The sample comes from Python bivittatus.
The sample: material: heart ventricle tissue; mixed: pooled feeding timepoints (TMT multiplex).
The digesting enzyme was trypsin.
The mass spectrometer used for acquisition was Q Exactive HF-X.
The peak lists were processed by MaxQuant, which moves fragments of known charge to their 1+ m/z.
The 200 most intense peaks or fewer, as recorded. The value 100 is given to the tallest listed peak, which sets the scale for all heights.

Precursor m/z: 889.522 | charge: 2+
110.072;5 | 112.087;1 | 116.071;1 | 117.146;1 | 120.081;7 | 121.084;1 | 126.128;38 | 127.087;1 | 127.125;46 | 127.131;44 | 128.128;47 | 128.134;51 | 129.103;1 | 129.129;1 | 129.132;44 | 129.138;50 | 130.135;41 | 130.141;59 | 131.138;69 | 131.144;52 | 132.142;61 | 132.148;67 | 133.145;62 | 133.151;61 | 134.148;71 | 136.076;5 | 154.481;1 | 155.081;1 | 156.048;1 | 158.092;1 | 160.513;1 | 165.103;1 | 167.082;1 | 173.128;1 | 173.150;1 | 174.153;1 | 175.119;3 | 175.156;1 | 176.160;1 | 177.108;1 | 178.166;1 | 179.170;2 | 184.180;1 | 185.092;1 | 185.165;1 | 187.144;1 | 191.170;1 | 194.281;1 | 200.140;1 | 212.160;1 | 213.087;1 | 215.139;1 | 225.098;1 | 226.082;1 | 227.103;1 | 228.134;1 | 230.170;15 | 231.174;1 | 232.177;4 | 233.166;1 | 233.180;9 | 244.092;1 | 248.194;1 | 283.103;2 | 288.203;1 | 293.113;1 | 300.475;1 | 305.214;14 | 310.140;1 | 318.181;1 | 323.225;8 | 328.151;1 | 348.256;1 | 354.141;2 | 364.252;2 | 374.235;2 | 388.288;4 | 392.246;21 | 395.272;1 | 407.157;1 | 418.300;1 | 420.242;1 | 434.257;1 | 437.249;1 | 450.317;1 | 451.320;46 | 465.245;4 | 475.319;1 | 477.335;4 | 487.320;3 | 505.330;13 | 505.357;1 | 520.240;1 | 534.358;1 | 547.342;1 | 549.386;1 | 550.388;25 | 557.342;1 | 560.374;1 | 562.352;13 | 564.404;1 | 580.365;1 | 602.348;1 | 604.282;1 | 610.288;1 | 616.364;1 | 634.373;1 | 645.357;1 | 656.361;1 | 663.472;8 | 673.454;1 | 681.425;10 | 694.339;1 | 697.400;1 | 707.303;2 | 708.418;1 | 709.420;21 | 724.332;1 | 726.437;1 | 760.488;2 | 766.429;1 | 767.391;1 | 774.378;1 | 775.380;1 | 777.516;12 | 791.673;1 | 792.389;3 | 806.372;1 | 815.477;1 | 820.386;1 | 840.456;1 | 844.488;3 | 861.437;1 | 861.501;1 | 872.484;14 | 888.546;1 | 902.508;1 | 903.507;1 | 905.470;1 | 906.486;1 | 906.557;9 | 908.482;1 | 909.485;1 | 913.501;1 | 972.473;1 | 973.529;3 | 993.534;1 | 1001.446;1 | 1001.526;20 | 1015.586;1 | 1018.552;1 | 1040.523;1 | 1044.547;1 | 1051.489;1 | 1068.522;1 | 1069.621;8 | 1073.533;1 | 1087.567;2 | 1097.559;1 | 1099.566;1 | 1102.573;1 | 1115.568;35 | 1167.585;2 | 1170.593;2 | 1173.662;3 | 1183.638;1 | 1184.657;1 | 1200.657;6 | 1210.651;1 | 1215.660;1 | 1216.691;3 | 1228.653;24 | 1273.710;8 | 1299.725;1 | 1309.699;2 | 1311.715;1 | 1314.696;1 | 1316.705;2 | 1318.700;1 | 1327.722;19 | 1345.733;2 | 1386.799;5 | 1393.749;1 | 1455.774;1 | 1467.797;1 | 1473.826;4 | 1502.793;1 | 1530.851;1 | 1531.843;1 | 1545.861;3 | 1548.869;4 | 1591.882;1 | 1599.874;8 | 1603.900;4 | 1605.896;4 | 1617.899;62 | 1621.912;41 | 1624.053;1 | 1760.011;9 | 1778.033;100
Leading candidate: [TMTpro]-SLGFYENIVK[TMTpro]
Match probability: 99%
Next best: none in contention
Mods: a TMTpro tag on the N-terminus and a TMTpro tag on K10; Calculated monoisotopic mass: 1777.0271 Da; Backbone bonds with an ion: 9 of 9; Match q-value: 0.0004; Protein match: Tryptophan--tRNA ligase, cytoplasmic (WARS, A0A9F2R1J9); Location: 247-256
Fragment ions: imm. F (120.08) | imm. F M+1 (121.08) | reporter (126.13) | reporter (127.13) | reporter (127.13) | reporter (128.13) | reporter (128.13) | reporter (129.13) | reporter (129.13) | reporter (129.14) | reporter (130.14) | reporter (130.14) | reporter (131.14) | reporter (131.14) | reporter (132.14) | reporter (132.15) | reporter (133.15) | reporter (133.15) | reporter (134.15) | imm. Y (136.08) | int(NI-CO) (200.14) | int(EN-H2O) (226.08) | int(NI) (228.13) | int(EN) (244.09) | int(YE) (293.11) | cleaved tag (305.21) | int(LGF) (318.18) | a1 (364.25) | b1 (392.25) | int(YEN) (407.16) | y1 (451.32) | a2 (477.34) | b2-H2O (487.32) | b2 (505.33) | int(YENI) (520.24) | a3 (534.36) | y2 (550.39) | b3 (562.35) | y3 (663.47) | a4 (681.43) | b4 (709.42) | y4-NH3 (760.49) | y4 (777.52) | a5 (844.49) | b5 (872.48) | y5 (906.56) | a6 (973.53) | b6 (1001.53) | y6 (1069.62) | a7 (1087.57) | b7-H2O (1097.56) | b7 (1115.57) | a8 (1200.66) | b8-H2O (1210.65) | y7 (1216.69) | b8 (1228.65) | y8 (1273.71) | a9 (1299.73) | b9-H2O (1309.70) | b9 (1327.72) | y9 (1386.80) | p (1778.03)